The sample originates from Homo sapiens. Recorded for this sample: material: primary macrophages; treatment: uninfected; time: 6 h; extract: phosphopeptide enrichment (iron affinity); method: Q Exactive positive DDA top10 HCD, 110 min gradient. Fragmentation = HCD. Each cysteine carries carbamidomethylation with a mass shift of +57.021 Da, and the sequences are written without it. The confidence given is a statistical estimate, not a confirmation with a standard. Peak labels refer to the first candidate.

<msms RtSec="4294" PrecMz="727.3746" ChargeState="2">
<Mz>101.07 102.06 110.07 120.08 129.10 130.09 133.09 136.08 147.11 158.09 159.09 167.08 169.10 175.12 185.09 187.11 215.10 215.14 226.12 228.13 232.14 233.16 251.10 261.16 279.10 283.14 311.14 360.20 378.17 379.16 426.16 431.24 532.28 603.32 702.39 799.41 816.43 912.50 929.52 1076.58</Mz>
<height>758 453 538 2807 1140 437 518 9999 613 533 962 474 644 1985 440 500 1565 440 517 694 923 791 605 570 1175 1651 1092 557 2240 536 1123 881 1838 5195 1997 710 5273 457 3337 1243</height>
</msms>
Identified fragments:
136.08 → imm(Y)
816.43 → y(8)
603.32 → y(6)
929.52 → y(9)
120.08 → imm(F)
378.17 → b(3)
702.39 → y(7)
175.12 → y(1)
532.28 → y(5)
283.14 → YF-CO internal
215.10 → b(2)
1076.58 → y(10)
279.10 → DY internal
426.16 → DYF internal
311.14 → YF internal
232.14 → y(2)
431.24 → y(4)
233.16 → FL-CO internal
101.07 → imm(Q)
799.41 → y(8)-NH3
228.13 → LN internal
251.10 → DY-CO internal
261.16 → FL internal
360.20 → y(3)
158.09 → y(1)-NH3
187.11 → a(2)
Ranking:
1. VDYFLNVATAQGR - very high, 99%
Modified residues: none
Calculated mass: 1452.7361 Da
Precursor error: -1.0 ppm
Bond coverage: 11 of 12
Measured neutral mass: 1452.735 Da